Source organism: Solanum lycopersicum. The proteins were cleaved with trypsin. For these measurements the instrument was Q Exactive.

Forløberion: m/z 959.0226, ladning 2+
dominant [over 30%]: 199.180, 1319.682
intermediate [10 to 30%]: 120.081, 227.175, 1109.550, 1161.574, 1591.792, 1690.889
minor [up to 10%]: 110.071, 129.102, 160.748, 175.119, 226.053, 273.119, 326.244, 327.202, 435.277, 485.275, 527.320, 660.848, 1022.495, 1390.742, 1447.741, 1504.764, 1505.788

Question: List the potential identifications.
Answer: LIVSGGAPLSTEVEEFLR (confident, 99%)

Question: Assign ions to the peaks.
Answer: 1319.682 y11, 199.180 a2, 227.175 b2, 1591.792 y15, 1109.550 y9, 1690.889 y16, 120.081 imm F, 175.119 y1, 1390.742 y12, 1504.764 y14, 326.244 b3, 435.277 y3, 273.119 internal SGGA, 527.320 b6, 1447.741 y13

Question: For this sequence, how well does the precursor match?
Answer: The computed m/z is 959.0200; the error is therefore +2.7 ppm.

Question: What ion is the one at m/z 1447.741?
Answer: The m/z 1447.741 peak is y13, meaning the last 13 residues (GAPLSTEVEEFLR), charge 1+.

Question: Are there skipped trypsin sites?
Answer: Count: 0.

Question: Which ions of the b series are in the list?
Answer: b2, b3 and b6.